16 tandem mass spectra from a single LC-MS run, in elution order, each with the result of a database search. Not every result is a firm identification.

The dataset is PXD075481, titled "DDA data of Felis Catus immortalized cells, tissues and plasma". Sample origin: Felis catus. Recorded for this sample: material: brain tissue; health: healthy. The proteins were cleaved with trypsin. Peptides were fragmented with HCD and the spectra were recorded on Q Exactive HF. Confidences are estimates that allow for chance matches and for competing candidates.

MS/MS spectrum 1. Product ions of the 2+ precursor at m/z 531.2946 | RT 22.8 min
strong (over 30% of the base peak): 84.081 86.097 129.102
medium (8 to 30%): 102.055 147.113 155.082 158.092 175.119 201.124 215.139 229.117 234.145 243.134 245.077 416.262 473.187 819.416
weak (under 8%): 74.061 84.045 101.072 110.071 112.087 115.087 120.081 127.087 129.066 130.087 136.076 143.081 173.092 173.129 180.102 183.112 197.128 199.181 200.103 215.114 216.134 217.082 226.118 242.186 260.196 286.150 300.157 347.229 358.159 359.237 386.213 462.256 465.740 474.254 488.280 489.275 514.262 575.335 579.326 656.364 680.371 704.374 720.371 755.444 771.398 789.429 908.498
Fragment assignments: [(147.113, "y1 +K"), (234.145, "y2 +S"), (347.229, "y3 +I"), (462.256, "y4 +D"), (575.335, "y5 +L"), (819.416, "y7 +DE"), (474.254, "y8 2+ +K"), (242.186, "b2 +LK"), (129.102, "y1-H2O"), (130.087, "y1-NH3"), (216.134, "y2-H2O"), (465.740, "y8-NH3 2+"), (358.159, "internal DEL"), (473.187, "internal DELD"), (84.045, "E-H2O immonium"), (84.081, "K-NH3 immonium"), (86.097, "L/I immonium"), (102.055, "E immonium")]
Suggested sequence: LKDELDISK as its M+1 isotope (confident)
PTMs: none
Cleavages seen: 7 of 8
Protein's organism: Felis catus
Residues whose order the peaks leave open: D3-E4

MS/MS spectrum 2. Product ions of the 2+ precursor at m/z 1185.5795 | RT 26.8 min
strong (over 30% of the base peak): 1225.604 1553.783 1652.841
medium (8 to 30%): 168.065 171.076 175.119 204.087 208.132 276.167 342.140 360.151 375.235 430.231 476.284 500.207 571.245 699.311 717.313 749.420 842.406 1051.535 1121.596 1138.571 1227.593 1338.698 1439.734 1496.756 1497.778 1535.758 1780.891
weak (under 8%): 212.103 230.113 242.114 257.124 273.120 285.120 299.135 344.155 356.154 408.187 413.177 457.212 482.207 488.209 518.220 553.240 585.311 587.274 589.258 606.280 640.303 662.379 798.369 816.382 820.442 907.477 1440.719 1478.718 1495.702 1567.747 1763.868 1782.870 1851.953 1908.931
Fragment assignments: [(175.119, "y1 +R"), (276.167, "y2 +T"), (375.235, "y3 +V"), (476.284, "y4 +T"), (662.379, "y6 +SV"), (749.420, "y7 +S"), (820.442, "y8 +A"), (907.477, "y9 +S"), (1051.535, "y11 +GS"), (1138.571, "y12 +S"), (1225.604, "y13 +S"), (1338.698, "y14 +I"), (1439.734, "y15 +T"), (1496.756, "y16 +G"), (1553.783, "y17 +G"), (1652.841, "y18 +V"), (1780.891, "y19 +Q"), (1851.953, "y20 +A"), (1908.931, "y21 +G"), (230.113, "b3 +ASA"), (518.220, "b7"), (589.258, "b8 +A"), (717.313, "b9 +Q"), (816.382, "b10 +V"), (1535.758, "y17-H2O"), (1763.868, "y19-NH3"), (212.103, "b3-H2O"), (299.135, "b4-H2O"), (356.154, "b5-H2O"), (500.207, "b7-H2O"), (571.245, "b8-H2O"), (699.311, "b9-H2O"), (798.369, "b10-H2O"), (257.124, "internal GAQ"), (273.120, "internal GSGA"), (344.155, "internal SGAQ")]
Suggested sequence: ASASGSGAQVGGTISSGSSASSVTVTR as its M+1 isotope (confident)
PTMs: none
Cleavages seen: 20 of 26
Protein's organism: Felis catus
Residues whose order the peaks leave open: A1-A3, S4-S6, G17-S18, S22-V23

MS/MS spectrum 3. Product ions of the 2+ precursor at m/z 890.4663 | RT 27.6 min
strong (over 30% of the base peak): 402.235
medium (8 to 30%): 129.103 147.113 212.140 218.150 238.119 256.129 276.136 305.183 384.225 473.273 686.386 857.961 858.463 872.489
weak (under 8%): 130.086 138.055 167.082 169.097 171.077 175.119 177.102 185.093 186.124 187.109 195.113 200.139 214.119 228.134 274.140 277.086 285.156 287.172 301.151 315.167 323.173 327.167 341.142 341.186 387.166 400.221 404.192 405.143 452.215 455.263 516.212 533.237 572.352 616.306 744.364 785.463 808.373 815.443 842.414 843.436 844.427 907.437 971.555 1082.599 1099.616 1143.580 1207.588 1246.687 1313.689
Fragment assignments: [(147.113, "y1 +K"), (218.150, "y2 +A"), (305.183, "y3 +S"), (402.235, "y4 +P"), (473.273, "y5 +A"), (686.386, "y7 +NV"), (785.463, "y8 +V"), (872.489, "y9 +S"), (971.555, "y10 +V"), (1099.616, "y11 +Q"), (1246.687, "y12 +F"), (276.136, "b2 +KM[Oxidation]"), (533.237, "b4 +EQ"), (808.373, "b6 +FQ"), (907.437, "b7 +V"), (1207.588, "b10 +SVN"), (129.103, "y1-H2O"), (130.086, "y1-NH3"), (200.139, "y2-H2O"), (287.172, "y3-H2O"), (384.225, "y4-H2O"), (455.263, "y5-H2O"), (1082.599, "y11-NH3"), (212.140, "b2-CH4SO"), (341.186, "b3-CH4SO"), (387.166, "b3-H2O"), (516.212, "b4-NH3"), (843.436, "b7-CH4SO"), (1143.580, "b10-CH4SO"), (1313.689, "b12-CH4SO"), (857.961, "precursor-CH4SO 2+"), (167.082, "internal PS-H2O"), (169.097, "internal AP"), (185.093, "internal PS"), (186.124, "internal VN-CO"), (187.109, "internal VS"), (214.119, "internal VN"), (228.134, "internal QV"), (238.119, "internal APS-H2O"), (256.129, "internal APS"), (277.086, "internal M[Oxidation]E"), (285.156, "internal NVA"), (301.151, "internal SVN"), (315.167, "internal QVS"), (327.167, "internal APSA"), (400.221, "internal VSVN"), (404.192, "internal QFQ"), (405.143, "internal M[Oxidation]EQ"), (858.463, "precursor-CH4SO 2+ isotope")]
Suggested sequence: KM[Oxidation]EQFQVSVNVAPSAK as its M+1 isotope (confident)
PTMs: oxidation on M2
Cleavages seen: 13 of 15
Protein's organism: Felis catus
Residues whose order the peaks leave open: K1-M2, E3-Q4

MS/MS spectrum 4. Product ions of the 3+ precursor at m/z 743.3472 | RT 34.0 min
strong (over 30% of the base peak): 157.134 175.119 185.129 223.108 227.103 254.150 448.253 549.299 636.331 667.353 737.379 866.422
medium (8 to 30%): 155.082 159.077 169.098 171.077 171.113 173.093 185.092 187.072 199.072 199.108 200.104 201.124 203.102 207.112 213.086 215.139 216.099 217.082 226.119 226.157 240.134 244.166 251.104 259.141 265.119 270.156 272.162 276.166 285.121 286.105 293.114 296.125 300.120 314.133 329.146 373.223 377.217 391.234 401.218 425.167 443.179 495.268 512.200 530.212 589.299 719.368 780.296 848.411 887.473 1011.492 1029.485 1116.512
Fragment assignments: [(175.119, "y1 +R"), (276.166, "y2 +T"), (377.217, "y3 +T"), (448.253, "y4 +A"), (549.299, "y5 +T"), (636.331, "y6 +S"), (737.379, "y7 +T"), (866.422, "y8 +E"), (1029.485, "y9 +Y"), (1116.512, "y10 +S"), (185.129, "b2 +IA"), (272.162, "b3 +S"), (259.141, "y2-NH3"), (719.368, "y7-H2O"), (848.411, "y8-H2O"), (254.150, "b3-H2O"), (401.218, "b4-H2O"), (157.134, "a2"), (244.166, "a3"), (155.082, "internal TA-H2O"), (159.077, "internal AS"), (173.093, "internal TA"), (185.092, "internal TT-H2O"), (199.072, "internal ES-H2O"), (199.108, "internal PE-CO"), (203.102, "internal TT"), (217.082, "internal ES"), (223.108, "internal SY-CO"), (227.103, "internal PE"), (251.104, "internal SY"), (265.119, "internal YE-CO"), (293.114, "internal YE"), (296.125, "internal PES-H2O"), (314.133, "internal PES"), (443.179, "internal PESE"), (530.212, "internal PESES")]
Suggested sequence: IASFPESESYSYETSTATTR as its M+1 isotope (confident)
PTMs: none
Cleavages seen: 12 of 19
Protein's organism: Felis catus
Residues whose order the peaks leave open: I1-A2, F4-Y10

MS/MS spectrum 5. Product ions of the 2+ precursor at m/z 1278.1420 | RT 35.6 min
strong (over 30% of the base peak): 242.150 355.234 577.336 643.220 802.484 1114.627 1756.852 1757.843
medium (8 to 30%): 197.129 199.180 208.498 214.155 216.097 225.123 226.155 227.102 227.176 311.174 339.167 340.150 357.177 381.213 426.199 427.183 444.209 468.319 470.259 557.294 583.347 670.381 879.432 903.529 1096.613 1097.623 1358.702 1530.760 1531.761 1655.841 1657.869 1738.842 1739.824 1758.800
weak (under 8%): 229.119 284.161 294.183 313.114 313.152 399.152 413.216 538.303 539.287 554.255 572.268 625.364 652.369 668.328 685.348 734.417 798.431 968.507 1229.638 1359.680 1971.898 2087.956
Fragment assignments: [(294.183, "y2 +FK"), (381.213, "y3 +S"), (577.336, "y5 +PV"), (802.484, "y7 +PK"), (903.529, "y8 +T"), (1114.627, "y10 +PN"), (1229.638, "y11 +D"), (1358.702, "y12 +E"), (1530.760, "y14 +GD"), (1756.852, "y16 +PE"), (227.176, "b2 +LL"), (355.234, "b3 +Q"), (468.319, "b4 +L"), (583.347, "b5 +D"), (670.381, "b6 +S"), (798.431, "b7 +Q"), (1096.613, "y10-H2O"), (1738.842, "y16-H2O"), (1739.824, "y16-NH3"), (652.369, "b6-H2O"), (199.180, "a2"), (197.129, "internal PV"), (214.155, "internal LQ-CO"), (216.097, "internal SQ"), (226.155, "internal PK"), (227.102, "internal PE"), (229.119, "internal LD"), (242.150, "internal LQ"), (284.161, "internal PVS"), (313.152, "internal SQP"), (357.177, "internal QLD"), (399.152, "internal PEGD"), (444.209, "internal QLDS"), (470.259, "internal LQLD"), (538.303, "internal PNTPK"), (643.220, "internal PEGDED"), (1097.623, "y10-H2O isotope"), (1531.761, "y14 isotope"), (1757.843, "y16 isotope")]
Suggested sequence: LLQLDSQPEGDEDPNTPKPVSFK as its M+1 isotope (confident)
PTMs: none
Cleavages seen: 15 of 22
Protein's organism: Felis catus
Residues whose order the peaks leave open: P8-E9, G10-D11, P14-N15, P17-K18, P19-V20, F22-K23

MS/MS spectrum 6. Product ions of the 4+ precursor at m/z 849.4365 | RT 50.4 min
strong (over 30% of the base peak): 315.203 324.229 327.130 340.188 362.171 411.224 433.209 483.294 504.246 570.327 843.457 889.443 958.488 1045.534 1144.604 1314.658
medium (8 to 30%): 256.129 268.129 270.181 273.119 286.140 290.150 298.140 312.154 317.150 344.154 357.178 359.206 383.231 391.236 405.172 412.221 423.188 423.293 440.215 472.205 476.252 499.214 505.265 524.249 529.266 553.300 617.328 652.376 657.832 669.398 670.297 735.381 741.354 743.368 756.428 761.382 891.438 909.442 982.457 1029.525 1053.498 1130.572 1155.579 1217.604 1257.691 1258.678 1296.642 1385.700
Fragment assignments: [(315.203, "y3 +PAK"), (483.294, "y5 +PA"), (570.327, "y6 +S"), (669.398, "y7 +V"), (756.428, "y8 +S"), (843.457, "y9 +S"), (958.488, "y10 +D"), (1029.525, "y11 +A"), (1130.572, "y12 +T"), (1217.604, "y13 +S"), (1314.658, "y14 +P"), (657.832, "y14 2+"), (1385.700, "y15 +A"), (362.171, "b3 +DVF"), (433.209, "b4 +A"), (504.246, "b5 +A"), (617.328, "b6 +L"), (761.382, "b8 +GS"), (553.300, "y6-NH3"), (1296.642, "y14-H2O"), (743.368, "b8-H2O"), (476.252, "a5"), (256.129, "internal SPA"), (268.129, "internal PST-H2O"), (273.119, "internal SGQ"), (286.140, "internal PST"), (290.150, "internal FAA"), (298.140, "internal APE"), (340.188, "internal PEL"), (357.178, "internal APST"), (411.224, "internal APEL"), (472.205, "internal PSTAD")]
Suggested sequence: DVFAALGSPAPTAGASGQAPELAPSTADSSVSPAPAK as its M+1 isotope (probable)
PTMs: none
Cleavages seen: 17 of 36
Protein's organism: Felis catus
Residues whose order the peaks leave open: D1-F3, G7-S8, P9-L22, P33-A34, P35-K37

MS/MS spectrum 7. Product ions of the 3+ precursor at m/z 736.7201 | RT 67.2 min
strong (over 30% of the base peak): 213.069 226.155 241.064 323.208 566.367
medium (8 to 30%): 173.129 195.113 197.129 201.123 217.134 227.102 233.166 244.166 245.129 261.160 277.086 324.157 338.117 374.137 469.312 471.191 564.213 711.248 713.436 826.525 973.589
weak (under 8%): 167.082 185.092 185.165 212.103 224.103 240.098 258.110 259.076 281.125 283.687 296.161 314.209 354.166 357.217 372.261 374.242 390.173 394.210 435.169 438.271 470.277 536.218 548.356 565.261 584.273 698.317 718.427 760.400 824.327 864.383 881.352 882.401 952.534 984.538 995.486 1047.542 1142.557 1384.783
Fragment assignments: [(244.166, "y2 +PK"), (372.261, "y3 +K"), (469.312, "y4 +P"), (566.367, "y5 +P"), (283.687, "y5 2+"), (713.436, "y6 +F"), (357.217, "y6 2+"), (826.525, "y7 +I"), (973.589, "y8 +F"), (984.538, "y18 2+"), (241.064, "b2 +C[Pyro-carbamidomethyl]P"), (338.117, "b3 +P"), (435.169, "b4 +P"), (564.213, "b5 +E"), (711.248, "b6 +M[Oxidation]"), (824.327, "b7 +L"), (881.352, "b8 +G"), (226.155, "y2-H2O"), (952.534, "y18-CH4SO 2+"), (213.069, "a2"), (536.218, "a5"), (167.082, "internal PS-H2O"), (173.129, "internal SI-CO"), (185.092, "internal PS"), (195.113, "internal PP"), (201.123, "internal SI"), (212.103, "internal GGP"), (217.134, "internal FP-CO"), (227.102, "internal PE"), (233.166, "internal IF-CO"), (245.129, "internal FP"), (259.076, "internal EM[Oxidation]-H2O"), (261.160, "internal IF"), (277.086, "internal EM[Oxidation]"), (323.208, "internal PPK"), (324.157, "internal PPE"), (374.137, "internal PEM[Oxidation]"), (374.242, "internal IFI"), (470.277, "internal FPPK"), (471.191, "internal PPEM[Oxidation]"), (584.273, "internal PPEM[Oxidation]L")]
Suggested sequence: C[Pyro-carbamidomethyl]PPPEM[Oxidation]LGGPSIFIFPPKPK (likely)

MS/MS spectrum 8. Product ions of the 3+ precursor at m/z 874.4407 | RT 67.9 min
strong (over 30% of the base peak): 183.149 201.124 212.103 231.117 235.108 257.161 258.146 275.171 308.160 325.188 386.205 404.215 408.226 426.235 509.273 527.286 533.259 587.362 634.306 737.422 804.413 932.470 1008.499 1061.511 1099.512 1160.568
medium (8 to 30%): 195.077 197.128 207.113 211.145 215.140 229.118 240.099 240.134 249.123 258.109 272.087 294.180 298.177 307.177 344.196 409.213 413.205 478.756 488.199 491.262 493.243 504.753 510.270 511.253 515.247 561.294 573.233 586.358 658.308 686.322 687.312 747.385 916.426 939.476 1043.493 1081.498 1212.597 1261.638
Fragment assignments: [(275.171, "y2 +QK"), (404.215, "y3 +E"), (533.259, "y4 +E"), (634.306, "y5 +T"), (747.385, "y6 +L"), (804.413, "y7 +G"), (932.470, "y9 +GA"), (1061.511, "y10 +E"), (1261.638, "y12 +TV"), (212.103, "b2 +NP"), (325.188, "b3 +L"), (426.235, "b4 +T"), (527.286, "b5 +T"), (737.422, "b7 +PL"), (939.476, "b9 +SD"), (1099.512, "b10 +C[Carbamidomethyl]"), (1212.597, "b11 +I"), (257.161, "y2-H2O"), (258.146, "y2-NH3"), (386.205, "y3-H2O"), (515.247, "y4-H2O"), (1043.493, "y10-H2O"), (195.077, "b2-NH3"), (307.177, "b3-H2O"), (308.160, "b3-NH3"), (408.226, "b4-H2O"), (409.213, "b4-NH3"), (509.273, "b5-H2O"), (1081.498, "b10-H2O"), (183.149, "internal PL-CO"), (197.128, "internal LT-H2O"), (201.124, "internal LS"), (211.145, "internal PL"), (215.140, "internal LT"), (229.118, "internal VE"), (240.099, "internal EQ-H2O"), (249.123, "internal FT"), (258.109, "internal EQ"), (298.177, "internal PLS"), (413.205, "internal PLSD"), (488.199, "internal TEEQ"), (573.233, "internal PLSDC[Carbamidomethyl]"), (686.322, "internal PLSDC[Carbamidomethyl]I")]
Suggested sequence: NPLTTPLSDC[Carbamidomethyl]IFTVEGAGLTEEQK as its M+1 isotope (confident)
PTMs: carbamidomethylation on C10
Cleavages seen: 17 of 23
Protein's organism: Felis catus
Residues whose order the peaks leave open: N1-P2, P6-L7, S8-D9, T13-V14, G16-A17, Q23-K24

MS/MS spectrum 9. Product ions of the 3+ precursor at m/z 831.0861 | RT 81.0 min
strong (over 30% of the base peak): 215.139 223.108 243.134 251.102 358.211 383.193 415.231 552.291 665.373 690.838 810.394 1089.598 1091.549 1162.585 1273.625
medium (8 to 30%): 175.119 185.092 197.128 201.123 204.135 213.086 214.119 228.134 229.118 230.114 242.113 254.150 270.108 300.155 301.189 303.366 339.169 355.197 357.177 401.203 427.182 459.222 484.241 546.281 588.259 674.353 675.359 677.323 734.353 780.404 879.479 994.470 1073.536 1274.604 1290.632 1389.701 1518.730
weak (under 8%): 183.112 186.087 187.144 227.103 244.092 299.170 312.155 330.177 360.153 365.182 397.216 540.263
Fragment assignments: [(204.135, "y2 +GK"), (358.211, "y4 +PG"), (415.231, "y5 +G"), (552.291, "y6 +H"), (665.373, "y7 +I"), (780.404, "y8 +D"), (879.479, "y9 +V"), (1091.549, "y11 +PD"), (546.281, "y11 2+"), (1162.585, "y12 +A"), (1290.632, "y13 +Q"), (1389.701, "y14 +V"), (243.134, "b2 +IE"), (300.155, "b3 +G"), (401.203, "b4 +T"), (1073.536, "y11-H2O"), (1273.625, "y13-NH3"), (383.193, "b4-H2O"), (215.139, "a2"), (185.092, "internal PD-CO"), (201.123, "internal VE-CO"), (213.086, "internal PD"), (214.119, "internal NV"), (228.134, "internal VQ"), (229.118, "internal VE"), (299.170, "internal VQA"), (312.155, "internal PDV"), (339.169, "internal EVQ-H2O"), (357.177, "internal EVQ"), (360.153, "internal TGSN"), (427.182, "internal PDVD"), (540.263, "internal PDVDI"), (677.323, "internal PDVDIH")]
Suggested sequence: IEGTITGSNVEVQAPDVDIHGPGGK as its M+1 isotope (possible) or IEGTITGSN[Deamidated]VEVQAPDVDIHGPGGK (unlikely)
Protein's organism: Felis catus

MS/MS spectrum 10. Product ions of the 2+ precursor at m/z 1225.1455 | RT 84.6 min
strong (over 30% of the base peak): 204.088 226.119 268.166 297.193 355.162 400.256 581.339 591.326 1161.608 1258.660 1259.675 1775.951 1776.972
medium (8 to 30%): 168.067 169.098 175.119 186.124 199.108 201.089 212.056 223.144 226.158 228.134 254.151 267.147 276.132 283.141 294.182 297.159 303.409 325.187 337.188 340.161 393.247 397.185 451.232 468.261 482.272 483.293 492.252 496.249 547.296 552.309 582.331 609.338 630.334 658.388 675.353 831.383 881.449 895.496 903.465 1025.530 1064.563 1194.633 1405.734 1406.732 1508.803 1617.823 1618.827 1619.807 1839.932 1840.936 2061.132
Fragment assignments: [(400.256, "y4"), (547.296, "y5 +M[Oxidation]"), (675.353, "y6 +Q"), (1258.660, "y12"), (1840.936, "y18"), (226.119, "b3 +GPA"), (325.187, "b4 +V"), (496.249, "b7 +GGG"), (609.338, "b8 +L"), (483.293, "y5-CH4SO"), (895.496, "y9-CH4SO"), (1025.530, "y21-H2O 2+"), (591.326, "b8-H2O"), (297.193, "a4"), (581.339, "a8"), (228.134, "internal AVG"), (254.151, "internal PGV"), (268.166, "internal PAV")]
Suggested sequence: GPAVGGGLPGISVQ[Deamidated]GLEGNLQM[Oxidation]PGVK (likely) or GPAVGGGLPGISVQGLEGN[Deamidated]LQM[Oxidation]PGVK (unlikely) or GPAVGGGLPGISVQGLEGNLQM[Oxidation]PGVK as its M+1 isotope (unlikely)
Protein's organism: Felis catus

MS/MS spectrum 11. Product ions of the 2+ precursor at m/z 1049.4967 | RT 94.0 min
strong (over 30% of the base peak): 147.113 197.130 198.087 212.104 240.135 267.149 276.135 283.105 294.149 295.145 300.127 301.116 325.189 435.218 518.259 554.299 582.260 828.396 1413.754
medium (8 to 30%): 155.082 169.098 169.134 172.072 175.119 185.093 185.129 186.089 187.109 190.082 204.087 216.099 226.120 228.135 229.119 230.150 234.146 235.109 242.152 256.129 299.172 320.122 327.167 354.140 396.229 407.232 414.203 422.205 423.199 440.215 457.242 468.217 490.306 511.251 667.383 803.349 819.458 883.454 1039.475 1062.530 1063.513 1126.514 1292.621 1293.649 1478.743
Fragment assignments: [(147.113, "y1 +K"), (294.149, "y2 +M[Oxidation]"), (407.232, "y3 +L"), (554.299, "y4 +F"), (667.383, "y5 +L"), (883.454, "y7 +SE"), (301.116, "b3 +N[Deamidated]GQ"), (414.203, "b4 +L"), (230.150, "y2-CH4SO"), (276.135, "y2-H2O"), (490.306, "y4-CH4SO"), (819.458, "y7-CH4SO"), (1478.743, "y14-CH4SO"), (283.105, "b3-H2O"), (468.217, "b5-NH3"), (299.172, "internal GQL")]
Suggested sequence: N[Deamidated]GQLAASVETAGDSELFLM[Oxidation]K (likely) or NGQ[Deamidated]LAASVETAGDSELFLM[Oxidation]K (unlikely)
Protein's organism: Felis catus

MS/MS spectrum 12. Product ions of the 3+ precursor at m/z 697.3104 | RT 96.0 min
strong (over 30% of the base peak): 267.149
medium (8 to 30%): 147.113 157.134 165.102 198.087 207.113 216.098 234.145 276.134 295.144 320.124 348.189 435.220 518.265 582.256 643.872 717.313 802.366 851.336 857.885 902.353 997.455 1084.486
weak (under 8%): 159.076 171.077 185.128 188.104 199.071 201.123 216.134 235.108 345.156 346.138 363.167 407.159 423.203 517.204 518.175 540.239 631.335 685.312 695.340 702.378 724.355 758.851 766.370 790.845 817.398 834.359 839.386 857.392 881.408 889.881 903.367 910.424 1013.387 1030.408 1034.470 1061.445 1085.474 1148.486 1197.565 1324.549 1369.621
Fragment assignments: [(147.113, "y1 +K"), (234.145, "y2 +S"), (348.189, "y3 +N"), (435.220, "y4 +S"), (582.256, "y5 +M[Oxidation]"), (695.340, "y6 +I"), (766.370, "y7 +A"), (1061.445, "y10 +SAD[Cation:Na]"), (1148.486, "y11 +S"), (717.313, "y14 2+ +GDL"), (790.845, "y15 2+ +F"), (834.359, "y16 2+ +S"), (295.144, "b2 +FF"), (423.203, "b3 +Q"), (1324.549, "b12"), (216.134, "y2-H2O"), (702.378, "y7-CH4SO"), (839.386, "y8-CH4SO"), (910.424, "y9-CH4SO"), (997.455, "y10-CH4SO"), (1084.486, "y11-CH4SO"), (1369.621, "y14-CH4SO"), (685.312, "y14-CH4SO 2+"), (758.851, "y15-CH4SO 2+"), (802.366, "y16-CH4SO 2+"), (889.881, "y17-NH3 2+"), (267.149, "a2"), (157.134, "internal AI-CO"), (159.076, "internal SA"), (185.128, "internal AI"), (188.104, "internal QS-CO"), (198.087, "internal QS-H2O"), (201.123, "internal LS"), (207.113, "internal SF-CO"), (216.098, "internal QS"), (235.108, "internal SF"), (276.134, "internal FQ"), (320.124, "internal FGD"), (345.156, "internal FQS-H2O"), (363.167, "internal FQS"), (407.159, "internal SFGD")]
Suggested sequence: FFQSFGDLSSADAIM[Oxidation]SNSK + a sodium ion in place of a proton (+21.982 Da) (site open) (probable)
Protein's organism: Felis catus

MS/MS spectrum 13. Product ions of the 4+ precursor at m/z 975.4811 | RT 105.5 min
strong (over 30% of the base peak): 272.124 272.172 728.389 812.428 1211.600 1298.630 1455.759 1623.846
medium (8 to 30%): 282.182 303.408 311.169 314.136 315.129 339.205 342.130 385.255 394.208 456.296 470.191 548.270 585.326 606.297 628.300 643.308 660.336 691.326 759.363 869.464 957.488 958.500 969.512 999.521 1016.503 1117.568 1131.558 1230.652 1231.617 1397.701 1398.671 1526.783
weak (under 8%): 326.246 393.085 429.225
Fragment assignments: [(272.172, "y2 +PR"), (385.255, "y3 +I"), (456.296, "y4 +A"), (999.521, "y9"), (1211.600, "y11 +PD"), (606.297, "y11 2+"), (1298.630, "y12 +S"), (1397.701, "y13 +V"), (272.124, "b3 +DGV"), (660.336, "b6 +LQF"), (643.308, "b6-NH3"), (282.182, "internal AIP"), (314.136, "internal SPE"), (342.130, "internal PED")]
Suggested sequence: DGVLQFPDQSLSPEDAESVSVLSVVSPDTANQEAIPR as its M+2 isotope (likely) or DGVLQFPDQ[Deamidated]SLSPEDAESVSVLSVVSPDTANQEAIPR as its M+1 isotope (unlikely)
Protein's organism: Felis catus

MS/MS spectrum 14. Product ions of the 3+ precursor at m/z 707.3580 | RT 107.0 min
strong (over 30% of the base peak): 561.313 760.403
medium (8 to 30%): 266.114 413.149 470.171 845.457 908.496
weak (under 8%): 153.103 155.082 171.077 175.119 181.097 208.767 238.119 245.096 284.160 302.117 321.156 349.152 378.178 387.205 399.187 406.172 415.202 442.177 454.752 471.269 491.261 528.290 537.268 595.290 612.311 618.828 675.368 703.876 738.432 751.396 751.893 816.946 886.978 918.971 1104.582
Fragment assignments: [(175.119, "y1 +R"), (471.269, "y5"), (528.290, "y6 +G"), (738.432, "y8 +PI"), (908.496, "y10 +P[Oxidation]G"), (454.752, "y10 2+"), (561.313, "y12 2+ +GR"), (618.828, "y13 2+ +D"), (675.368, "y14 2+ +I"), (703.876, "y15 2+ +G"), (760.403, "y16 2+ +P[Oxidation]"), (816.946, "y17 2+ +L"), (845.457, "y18 2+ +G"), (918.971, "y19 2+ +M[Oxidation]"), (751.396, "y16-H2O 2+"), (751.893, "y16-NH3 2+"), (886.978, "y19-CH4SO 2+"), (266.114, "b3-H2O"), (413.149, "b4-H2O"), (470.171, "b5-H2O"), (537.268, "b6-CH4SO"), (155.082, "internal GP"), (171.077, "internal P[Oxidation]G"), (245.096, "internal PM[Oxidation]"), (284.160, "internal GLP[Oxidation]"), (302.117, "internal GPM[Oxidation]"), (399.187, "internal P[Oxidation]GID"), (415.202, "internal PM[Oxidation]GL"), (612.311, "internal P[Oxidation]GIDGR")]
Suggested sequence: EGPM[Oxidation]GLP[Oxidation]GIDGRP[Oxidation]GPIGPAGAR (likely)

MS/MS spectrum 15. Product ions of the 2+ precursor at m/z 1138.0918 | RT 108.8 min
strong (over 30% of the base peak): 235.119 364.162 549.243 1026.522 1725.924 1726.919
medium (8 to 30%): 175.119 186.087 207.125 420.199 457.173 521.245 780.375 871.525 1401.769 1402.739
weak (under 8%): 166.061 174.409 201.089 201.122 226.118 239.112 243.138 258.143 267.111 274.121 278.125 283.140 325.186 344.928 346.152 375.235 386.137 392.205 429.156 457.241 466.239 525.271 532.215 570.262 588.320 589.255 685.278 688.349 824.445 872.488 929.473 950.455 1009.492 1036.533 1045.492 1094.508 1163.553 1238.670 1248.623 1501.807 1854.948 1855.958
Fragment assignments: [(175.119, "y1 +R"), (375.235, "y3 +LS"), (929.473, "y8"), (1026.522, "y9 +P"), (1238.670, "y11 +VL"), (1725.924, "y15"), (1854.948, "y16 +E"), (186.087, "b2 +GQ"), (283.140, "b3 +P"), (420.199, "b4 +H"), (549.243, "b5 +E"), (1248.623, "b11"), (950.455, "b17 2+"), (1009.492, "y9-NH3"), (1036.533, "y18-NH3 2+"), (532.215, "b5-NH3"), (392.205, "a4"), (521.245, "a5"), (325.186, "internal PQV"), (346.152, "internal PHE-H2O"), (364.162, "internal PHE"), (1726.919, "y15 isotope"), (1855.958, "y16 isotope")]
Suggested sequence: GQPHEPQVYVLPPAQEELSR as its M+1 isotope (probable)
PTMs: none
Cleavages seen: 9 of 19
Residues whose order the peaks leave open: G1-Q2, P6-Y9, V10-L11, P13-E17, L18-S19

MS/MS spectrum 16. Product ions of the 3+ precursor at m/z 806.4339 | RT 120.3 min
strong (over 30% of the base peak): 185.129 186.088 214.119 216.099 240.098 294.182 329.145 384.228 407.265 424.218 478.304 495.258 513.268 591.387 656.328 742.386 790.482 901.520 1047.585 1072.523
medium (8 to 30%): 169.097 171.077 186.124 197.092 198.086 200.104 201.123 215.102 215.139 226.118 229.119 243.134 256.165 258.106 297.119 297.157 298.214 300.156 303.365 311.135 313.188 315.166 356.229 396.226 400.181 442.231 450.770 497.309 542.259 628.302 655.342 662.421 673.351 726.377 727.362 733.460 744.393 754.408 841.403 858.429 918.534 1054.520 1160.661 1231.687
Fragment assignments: [(294.182, "y2 +FK"), (407.265, "y3 +L"), (478.304, "y4 +A"), (591.387, "y5 +L"), (662.421, "y6 +A"), (733.460, "y7 +A"), (790.482, "y8 +G"), (918.534, "y9 +Q"), (1047.585, "y10 +E"), (1160.661, "y11 +L"), (1231.687, "y12 +A"), (214.119, "b2 +VN"), (315.166, "b3 +T"), (673.351, "b7"), (744.393, "b8 +A"), (858.429, "b9 +N"), (1072.523, "b11 +VD"), (901.520, "y9-NH3"), (197.092, "b2-NH3"), (297.157, "b3-H2O"), (542.259, "b6-H2O"), (655.342, "b7-H2O"), (656.328, "b7-NH3"), (726.377, "b8-H2O"), (727.362, "b8-NH3"), (841.403, "b9-NH3"), (1054.520, "b11-H2O"), (186.124, "a2"), (185.129, "internal AL"), (186.088, "internal AN"), (198.086, "internal NT-H2O"), (200.104, "internal GAA"), (201.123, "internal DL-CO"), (215.102, "internal VD"), (215.139, "internal LE-CO"), (216.099, "internal NT"), (229.119, "internal DL"), (240.098, "internal EQ-H2O"), (243.134, "internal LE"), (256.165, "internal ALA"), (258.106, "internal EQ"), (298.214, "internal LAL"), (300.156, "internal DLA"), (313.188, "internal GAAL"), (329.145, "internal NVD"), (400.181, "internal ANVD"), (442.231, "internal NVDL")]
Suggested sequence: VNTSSALANVDLALEQGAALALFK as its M+1 isotope (confident)
PTMs: none
Cleavages seen: 17 of 23
Protein's organism: Felis catus
Residues whose order the peaks leave open: V1-N2, S4-L7, V10-D11, F23-K24